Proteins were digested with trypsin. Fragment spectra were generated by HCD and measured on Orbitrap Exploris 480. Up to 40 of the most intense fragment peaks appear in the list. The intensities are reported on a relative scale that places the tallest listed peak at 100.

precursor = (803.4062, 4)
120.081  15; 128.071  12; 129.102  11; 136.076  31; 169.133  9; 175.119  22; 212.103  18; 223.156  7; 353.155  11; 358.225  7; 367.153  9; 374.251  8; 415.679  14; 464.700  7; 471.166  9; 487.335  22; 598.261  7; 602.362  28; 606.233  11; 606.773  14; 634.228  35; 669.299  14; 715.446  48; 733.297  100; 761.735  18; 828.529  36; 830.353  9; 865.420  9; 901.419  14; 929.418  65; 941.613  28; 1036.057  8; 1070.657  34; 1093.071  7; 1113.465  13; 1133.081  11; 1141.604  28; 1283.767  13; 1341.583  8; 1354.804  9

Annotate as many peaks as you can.
- y1+, 175.119
- y3+, 374.251
- y4+, 487.335
- y5+, 602.362
- y6+, 715.446
- y6++, 358.225
- y7+, 828.529
- y8+, 941.613
- y9+, 1070.657
- y11+, 1283.767
- y12+, 1354.804
- y18++, 1036.057
- y20++, 1093.071
- y21++, 1141.604
- b4+, 471.166
- b5+, 634.228
- b6+, 733.297
- b6++, 367.153
- b7+, 830.353
- b7++, 415.679
- b8+, 929.418
- y21-NH3++, 1133.081
- b6-CH4SO+, 669.299
- b8-CH4SO+, 865.420
- a5+, 606.233
- a8+, 901.419
- PN internal, 212.103
- imm Y, 136.076

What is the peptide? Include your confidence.
M(ox)ADHYVPVPGGPNNNNYANVELILDIAKR
Conf.: 0.99

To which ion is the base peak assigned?
The peak at m/z 733.297 is b6+: the first 6 residues (MADHYV), charge 1+.

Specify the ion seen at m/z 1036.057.
That's y18++ at m/z 1036.057, in other words the last 18 residues (PNNNNYANVELILDIAKR), charge 2+.

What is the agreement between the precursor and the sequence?
The theoretical value, m/z 803.4055, yields a relative error of +0.9 ppm.